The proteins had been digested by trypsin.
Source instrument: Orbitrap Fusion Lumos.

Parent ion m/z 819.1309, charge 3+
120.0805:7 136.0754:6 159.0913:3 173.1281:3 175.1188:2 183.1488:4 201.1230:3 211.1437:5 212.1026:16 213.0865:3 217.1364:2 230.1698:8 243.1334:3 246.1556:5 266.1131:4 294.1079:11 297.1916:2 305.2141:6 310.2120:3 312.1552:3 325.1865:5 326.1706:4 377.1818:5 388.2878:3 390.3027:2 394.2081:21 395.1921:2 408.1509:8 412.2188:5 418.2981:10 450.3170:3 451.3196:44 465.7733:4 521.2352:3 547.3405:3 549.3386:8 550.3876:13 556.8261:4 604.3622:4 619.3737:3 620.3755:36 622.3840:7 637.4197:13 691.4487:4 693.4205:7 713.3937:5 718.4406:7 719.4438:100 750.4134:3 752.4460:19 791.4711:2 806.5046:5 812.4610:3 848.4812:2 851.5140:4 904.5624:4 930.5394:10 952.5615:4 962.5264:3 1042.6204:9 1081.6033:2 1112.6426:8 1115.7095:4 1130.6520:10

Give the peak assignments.
451.3196 y1 +K(+304.21) | 550.3876 y2 +V | 637.4197 y3 +S | 752.4460 y4 +D | 851.5140 y5 +V | 952.5615 y6 +T | 1081.6033 y7 +E | 418.2981 b1 +(+304.21)-L | 549.3386 b2 +M | 620.3755 b3 +A | 719.4438 b4 +V | 930.5394 b6 +PN | 1130.6520 b8 +LS | 310.2120 y3-18^2 | 1112.6426 b8-18 | 390.3027 a1 | 691.4487 a4 | 173.1281 internal LS-28 | 201.1230 internal LS | 212.1026 internal PN | 243.1334 internal LE | 325.1865 internal PNL | 412.2188 internal PNLS | 305.2141 whole tag

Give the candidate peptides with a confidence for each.
(+304.21)-LMAVPNLSMLETVDSVK(+304.21) (almost certain, 99%)

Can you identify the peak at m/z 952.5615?
Peak m/z 952.5615 -> y6: the last 6 residues (TVDSVK), charge 1+.

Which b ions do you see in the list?
b1, b2, b3, b4, b6 and b8.